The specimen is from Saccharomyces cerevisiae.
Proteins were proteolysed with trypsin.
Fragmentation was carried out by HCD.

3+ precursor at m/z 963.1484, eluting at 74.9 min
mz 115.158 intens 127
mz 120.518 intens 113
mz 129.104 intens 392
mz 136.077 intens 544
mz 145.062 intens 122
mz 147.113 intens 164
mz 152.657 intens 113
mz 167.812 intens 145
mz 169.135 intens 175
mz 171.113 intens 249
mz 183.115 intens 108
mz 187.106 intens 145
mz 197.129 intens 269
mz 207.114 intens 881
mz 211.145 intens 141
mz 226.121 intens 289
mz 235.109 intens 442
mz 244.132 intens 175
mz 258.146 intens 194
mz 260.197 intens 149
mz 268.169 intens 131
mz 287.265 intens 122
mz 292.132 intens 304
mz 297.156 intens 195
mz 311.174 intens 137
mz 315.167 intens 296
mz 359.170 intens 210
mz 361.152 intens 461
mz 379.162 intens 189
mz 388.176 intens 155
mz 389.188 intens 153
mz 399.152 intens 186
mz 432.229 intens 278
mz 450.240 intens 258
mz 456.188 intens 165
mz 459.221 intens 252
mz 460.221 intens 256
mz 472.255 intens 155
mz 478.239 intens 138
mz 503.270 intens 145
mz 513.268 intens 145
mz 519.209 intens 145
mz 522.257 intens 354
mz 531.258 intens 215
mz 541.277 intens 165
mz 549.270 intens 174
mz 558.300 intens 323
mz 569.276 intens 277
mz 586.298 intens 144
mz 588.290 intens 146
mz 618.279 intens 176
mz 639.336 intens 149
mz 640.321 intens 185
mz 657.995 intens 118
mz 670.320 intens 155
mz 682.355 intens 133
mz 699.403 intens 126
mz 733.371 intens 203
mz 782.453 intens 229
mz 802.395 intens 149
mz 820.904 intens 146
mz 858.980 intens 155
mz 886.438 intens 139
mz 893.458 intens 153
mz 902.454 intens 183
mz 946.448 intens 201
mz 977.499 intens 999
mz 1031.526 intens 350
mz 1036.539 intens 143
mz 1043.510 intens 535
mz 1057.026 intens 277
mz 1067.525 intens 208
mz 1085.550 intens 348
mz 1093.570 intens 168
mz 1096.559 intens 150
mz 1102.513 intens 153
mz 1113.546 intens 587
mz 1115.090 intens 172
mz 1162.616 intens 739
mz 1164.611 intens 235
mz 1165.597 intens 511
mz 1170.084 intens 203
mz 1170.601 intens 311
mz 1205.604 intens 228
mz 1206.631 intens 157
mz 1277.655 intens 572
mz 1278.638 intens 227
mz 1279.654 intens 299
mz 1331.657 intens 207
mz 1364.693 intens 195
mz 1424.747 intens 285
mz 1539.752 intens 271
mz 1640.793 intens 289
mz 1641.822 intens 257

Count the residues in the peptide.
27 amino acid residues.

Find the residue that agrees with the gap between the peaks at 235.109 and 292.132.
A gap of 57.023 fits glycine (G), residue mass 57.021.

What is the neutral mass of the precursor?
By the relation M = (m/z − 1.00728) × 3, M is 2886.423 Da.

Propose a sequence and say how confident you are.
AYGSVALGGPFNLTDFN[Deamidated]GKPFTEENLK
Reliability: secure

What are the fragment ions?
977.50 (y8), 207.11 (a2), 1162.62 (y10), 1113.55 (y20^2+), 1277.66 (y11), 136.08 (Y immonium), 361.15 (b4-H2O), 235.11 (b2), 129.10 (y1-H2O), 292.13 (b3), 315.17 (internal GSVA), 226.12 (internal GSV-H2O), 1640.79 (y14), 1539.75 (y13), 450.24 (a5), 460.22 (b5-H2O), 1205.60 (y22^2+), 531.26 (b6-H2O), 1331.66 (b14-NH3), 733.37 (y6), 1170.08 (y21^2+), 258.15 (internal SVA), 379.16 (b4), 244.13 (internal GSV), 549.27 (b6), 147.11 (y1), 472.26 (internal PFNL), 260.20 (y2), 639.34 (y11^2+), 820.90 (y14^2+), 478.24 (b5)

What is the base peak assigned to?
What appears at m/z 977.499 is y8, namely the last 8 residues (PFTEENLK), charge 1+.